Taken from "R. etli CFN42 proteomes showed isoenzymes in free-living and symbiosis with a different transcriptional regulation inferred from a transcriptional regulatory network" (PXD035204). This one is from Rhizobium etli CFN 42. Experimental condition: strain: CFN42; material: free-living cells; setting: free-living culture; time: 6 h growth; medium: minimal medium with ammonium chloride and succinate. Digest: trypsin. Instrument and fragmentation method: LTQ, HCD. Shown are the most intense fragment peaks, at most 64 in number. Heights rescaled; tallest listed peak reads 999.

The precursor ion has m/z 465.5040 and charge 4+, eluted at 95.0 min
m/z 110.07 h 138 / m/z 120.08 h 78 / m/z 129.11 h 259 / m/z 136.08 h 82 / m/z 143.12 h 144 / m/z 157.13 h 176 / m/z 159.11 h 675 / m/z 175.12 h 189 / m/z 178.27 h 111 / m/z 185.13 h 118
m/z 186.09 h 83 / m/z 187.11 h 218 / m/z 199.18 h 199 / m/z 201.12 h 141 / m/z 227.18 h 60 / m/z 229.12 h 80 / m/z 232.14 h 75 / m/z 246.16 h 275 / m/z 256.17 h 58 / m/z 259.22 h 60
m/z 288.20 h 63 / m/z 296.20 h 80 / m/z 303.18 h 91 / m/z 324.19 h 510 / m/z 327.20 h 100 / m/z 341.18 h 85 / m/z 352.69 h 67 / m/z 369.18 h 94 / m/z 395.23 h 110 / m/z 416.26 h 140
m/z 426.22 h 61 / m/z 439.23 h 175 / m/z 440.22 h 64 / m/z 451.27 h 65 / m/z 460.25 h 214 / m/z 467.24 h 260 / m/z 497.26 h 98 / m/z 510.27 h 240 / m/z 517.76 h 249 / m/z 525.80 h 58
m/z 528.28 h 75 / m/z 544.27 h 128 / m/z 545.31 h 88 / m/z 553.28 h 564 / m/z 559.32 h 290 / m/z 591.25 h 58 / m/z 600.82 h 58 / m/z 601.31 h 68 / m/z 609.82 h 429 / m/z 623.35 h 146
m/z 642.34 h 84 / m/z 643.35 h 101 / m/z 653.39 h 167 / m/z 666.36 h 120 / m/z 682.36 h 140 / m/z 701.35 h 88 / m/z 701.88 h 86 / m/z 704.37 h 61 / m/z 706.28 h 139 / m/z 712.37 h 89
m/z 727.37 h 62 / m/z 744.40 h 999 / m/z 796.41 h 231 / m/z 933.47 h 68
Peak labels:
m/z 175.12: y1
m/z 232.14: y2
m/z 303.18: y3
m/z 416.26: y4
m/z 545.31: y5
m/z 682.36: y6
m/z 796.41: y7
m/z 933.47: y8
m/z 467.24: y8++
m/z 517.76: y9++
m/z 553.28: y10++
m/z 609.82: y11++
m/z 666.36: y12++
m/z 701.88: y13++
m/z 528.28: b6
m/z 544.27: y10-H2O++
m/z 600.82: y11-H2O++
m/z 601.31: y11-NH3++
m/z 369.18: b4-NH3
m/z 439.23: b5-H2O
m/z 440.22: b5-NH3
m/z 510.27: b6-H2O
m/z 623.35: b7-H2O
m/z 256.17: int. LAA
m/z 110.07: immonium H
Interpretation: QSGLAALIATHNHELAGR
Certainty: 99%
PTMs: none; Elemental formula: C79H131N27O25; Precursor mass error: +3.2 ppm; Share of listed intensity explained: 38%; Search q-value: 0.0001; Residues the ladder does not order: Q1-A5